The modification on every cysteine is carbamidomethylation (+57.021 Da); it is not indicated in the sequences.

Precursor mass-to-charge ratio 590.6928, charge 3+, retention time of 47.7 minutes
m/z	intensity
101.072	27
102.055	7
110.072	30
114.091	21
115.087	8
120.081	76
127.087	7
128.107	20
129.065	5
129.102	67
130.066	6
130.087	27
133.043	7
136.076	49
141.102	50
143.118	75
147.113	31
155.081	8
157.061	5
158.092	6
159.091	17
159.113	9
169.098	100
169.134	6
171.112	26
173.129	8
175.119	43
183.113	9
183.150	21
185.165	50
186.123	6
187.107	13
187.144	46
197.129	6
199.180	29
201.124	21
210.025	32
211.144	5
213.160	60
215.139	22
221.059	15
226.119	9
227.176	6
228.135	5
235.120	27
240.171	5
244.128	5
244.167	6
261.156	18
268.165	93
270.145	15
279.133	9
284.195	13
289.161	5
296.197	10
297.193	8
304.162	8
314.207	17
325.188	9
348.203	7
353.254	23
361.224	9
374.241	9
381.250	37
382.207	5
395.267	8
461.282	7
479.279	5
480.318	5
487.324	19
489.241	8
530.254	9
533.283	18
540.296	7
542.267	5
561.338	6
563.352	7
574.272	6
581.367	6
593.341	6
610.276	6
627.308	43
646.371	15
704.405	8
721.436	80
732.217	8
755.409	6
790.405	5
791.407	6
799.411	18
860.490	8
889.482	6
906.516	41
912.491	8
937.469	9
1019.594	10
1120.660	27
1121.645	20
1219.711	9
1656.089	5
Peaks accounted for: [(101.072, "immonium Q"), (110.072, "immonium H"), (129.102, "y1-H2O"), (130.087, "y1-NH3"), (143.118, "a2"), (147.113, "y1"), (171.112, "b2"), (240.171, "a3"), (244.128, "y2-NH3"), (244.167, "y4²⁺"), (261.156, "y2"), (268.165, "b3"), (284.195, "int AVL"), (296.197, "int LVT-H2O"), (314.207, "int LVT"), (348.203, "int PHL"), (361.224, "y6²⁺"), (374.241, "y3"), (381.250, "int LPAV"), (480.318, "int PAVLV"), (487.324, "y4"), (581.367, "int PAVLVT"), (704.405, "y6-NH3"), (721.436, "y6"), (889.482, "y8-NH3"), (906.516, "y8"), (1019.594, "y9"), (1120.660, "y10"), (1219.711, "y11")]
Putative peptide: GLPAVLVTIGQPHLLNK
Certainty: 0.99
Elemental formula: C82H140N22O21 | Matched intensity: 38% | Species: Homo sapiens | Observed mass: 1769.057 Da | Order not fixed by the main ion series: G1-L2, A4-L6, G10-Q11, P12-H13

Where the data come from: Sample species: Homo sapiens. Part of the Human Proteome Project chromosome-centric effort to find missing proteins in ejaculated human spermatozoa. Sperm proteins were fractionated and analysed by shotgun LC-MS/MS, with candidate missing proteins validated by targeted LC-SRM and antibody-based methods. The sample: material: ejaculated spermatozoa. Digestion of the proteins employed trypsin. Precursor fragmentation: HCD.